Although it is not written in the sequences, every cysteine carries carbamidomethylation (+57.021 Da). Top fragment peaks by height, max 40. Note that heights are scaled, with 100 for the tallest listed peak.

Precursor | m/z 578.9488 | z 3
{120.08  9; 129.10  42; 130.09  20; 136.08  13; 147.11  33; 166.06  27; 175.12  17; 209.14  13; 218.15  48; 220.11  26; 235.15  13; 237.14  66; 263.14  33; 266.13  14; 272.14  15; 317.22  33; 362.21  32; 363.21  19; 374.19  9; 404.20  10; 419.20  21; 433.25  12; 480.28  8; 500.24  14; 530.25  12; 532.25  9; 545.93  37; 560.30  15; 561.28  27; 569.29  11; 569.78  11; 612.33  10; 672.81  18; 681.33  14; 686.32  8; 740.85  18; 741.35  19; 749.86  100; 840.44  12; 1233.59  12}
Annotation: y1 at 147.11, y5 at 612.33, y6 2+ at 363.21, y7 at 840.44, y10 at 1233.59, y11 2+ at 681.33, y12 2+ at 749.86, y12 3+ at 500.24, y13 3+ at 545.93, b2 at 237.14, b3 at 374.19, y1-H2O at 129.10, y1-NH3 at 130.09, y11-NH3 2+ at 672.81, y12-H2O 2+ at 740.85, y12-NH3 2+ at 741.35, a2 at 209.14, internal HQ at 266.13, internal DR at 272.14, imm(Y) at 136.08
Sequence: VHHQTYEDIDRHGK
Certainty: very high
Mass error: +0.7 ppm
Matched intensity: 57%
Bonds covered: 8 of 13
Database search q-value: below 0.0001
Protein: Small ribosomal subunit protein mS22 (Mrps22, Q9CXW2)
Residues whose order the peaks leave open: T5-E7, D10-G13

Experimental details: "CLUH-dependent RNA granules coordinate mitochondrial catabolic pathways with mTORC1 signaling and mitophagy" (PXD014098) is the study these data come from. Source species: Mus musculus. Sample details: material: primary hepatocytes; genotype: liver-specific Cluh knockout. The proteins underwent trypsin digestion. MS/MS on Q Exactive, fragmentation by HCD.